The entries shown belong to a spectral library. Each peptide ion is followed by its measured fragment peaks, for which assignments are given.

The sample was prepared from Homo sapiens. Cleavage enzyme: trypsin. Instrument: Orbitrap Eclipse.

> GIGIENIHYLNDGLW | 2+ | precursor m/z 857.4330
(128.667 8)
(143.118 26) [a2]
(159.091 19) [imm(W)]
(171.113 16) [b2]
(181.507 100)
(188.070 62)
(205.097 48) [y1]
(228.134 28) [b3]
(230.076 10) [internal ND]
(278.151 9)
(313.221 11)
(400.453 10)
(698.837 10) [b13++]
(969.524 13)
(997.503 17) [b9]
(1056.492 12)
(1110.598 21) [b10]
(1169.571 17)
(1224.632 10) [b11]
(1226.579 13) [y10-H2O]
(1283.622 14)
(1339.685 21) [b12]
(1340.654 10)
(1373.650 18) [y11]
(1380.695 10)
(1396.687 50) [b13]
(1482.773 19)
(1487.687 11)
(1492.735 12) [b14-NH3]
(1509.759 30) [b14]
(1698.646 11)
Estimated probability: 0.99